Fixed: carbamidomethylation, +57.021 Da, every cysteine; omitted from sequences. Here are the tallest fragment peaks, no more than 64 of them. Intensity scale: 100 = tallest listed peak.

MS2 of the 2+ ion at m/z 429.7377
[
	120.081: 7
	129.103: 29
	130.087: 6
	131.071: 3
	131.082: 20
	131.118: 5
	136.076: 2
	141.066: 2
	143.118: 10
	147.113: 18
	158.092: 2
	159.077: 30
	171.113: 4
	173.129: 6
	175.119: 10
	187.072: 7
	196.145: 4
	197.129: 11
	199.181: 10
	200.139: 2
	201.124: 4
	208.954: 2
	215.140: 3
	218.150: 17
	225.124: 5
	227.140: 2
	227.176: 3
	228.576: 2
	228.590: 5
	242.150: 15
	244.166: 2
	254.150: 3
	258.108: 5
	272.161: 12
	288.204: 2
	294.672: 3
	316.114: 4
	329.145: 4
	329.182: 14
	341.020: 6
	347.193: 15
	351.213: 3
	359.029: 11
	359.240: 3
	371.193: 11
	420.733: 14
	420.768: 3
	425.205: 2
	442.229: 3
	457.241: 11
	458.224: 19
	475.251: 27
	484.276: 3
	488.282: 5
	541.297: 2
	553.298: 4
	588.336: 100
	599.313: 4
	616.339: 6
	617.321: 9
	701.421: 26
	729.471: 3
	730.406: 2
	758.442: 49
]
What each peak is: 175.119 (y1 +R), 288.204 (y2 +L), 359.240 (y3 +A), 488.282 (y4 +E), 617.321 (y5 +E), 730.406 (y6 +L), 242.150 (b2 +QL), 371.193 (b3 +E), 158.092 (y1-NH3), 599.313 (y5-H2O), 225.124 (b2-NH3), 420.733 (prec-H2O²⁺)
Interpretation: QLEEALR [highly likely]
Modified residues: none
Calculated mass: 857.4607 Da
Error: +0.2 ppm
Matched intensity: 13%
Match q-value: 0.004
From protein: Centrosome-associated protein CEP250 (CEP250, Q9BV73)
Residues the ladder does not order: none

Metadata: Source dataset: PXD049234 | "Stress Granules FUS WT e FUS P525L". Organism(s): Homo sapiens. The study characterises the protein content of stress granules in a neural human cell model carrying wild-type FUS or the ALS-linked FUS P525L mutant. Stress granules induced by arsenite were immunoprecipitated through GFP-tagged G3BP1, with beads-only controls, in triplicate. Enzyme used for proteolysis: trypsin. Which instrument and fragmentation? Orbitrap Exploris 480 and HCD.